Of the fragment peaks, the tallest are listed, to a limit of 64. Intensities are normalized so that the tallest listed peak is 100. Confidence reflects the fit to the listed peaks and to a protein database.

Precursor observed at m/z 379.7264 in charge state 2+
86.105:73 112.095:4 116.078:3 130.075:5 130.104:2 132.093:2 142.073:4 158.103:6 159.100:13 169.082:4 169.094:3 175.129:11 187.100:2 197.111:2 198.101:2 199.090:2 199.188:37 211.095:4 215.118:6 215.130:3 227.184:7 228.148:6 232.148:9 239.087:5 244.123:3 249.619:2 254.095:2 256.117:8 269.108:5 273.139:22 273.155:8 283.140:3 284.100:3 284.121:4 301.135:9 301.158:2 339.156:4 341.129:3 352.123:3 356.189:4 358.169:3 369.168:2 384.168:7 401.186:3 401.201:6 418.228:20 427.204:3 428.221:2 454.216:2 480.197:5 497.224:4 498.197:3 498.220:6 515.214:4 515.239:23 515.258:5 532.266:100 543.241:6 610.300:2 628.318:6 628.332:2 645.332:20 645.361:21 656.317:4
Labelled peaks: 232.148 -> y2 +GR | 418.228 -> y4 +VS | 532.266 -> y5 +N | 645.361 -> y6 +L | 227.184 -> b2 +LL | 215.118 -> y2-17 | 301.158 -> y3-18 | 401.201 -> y4-17 | 515.258 -> y5-17 | 628.332 -> y6-17 | 199.188 -> a2 | 244.123 -> VSG internal | 358.169 -> NVSG internal
Top hit: LLNVSGR
Probability: 98%
Calculated monoisotopic mass: 757.4446 Da
Precursor mass error: -8.4 ppm
Share of listed intensity explained: 40%
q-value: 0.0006
Species: Helicobacter pylori

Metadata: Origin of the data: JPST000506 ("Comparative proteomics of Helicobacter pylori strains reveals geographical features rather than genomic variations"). Recorded for this sample: organism: Helicobacter pylori. Cleavage enzyme: trypsin.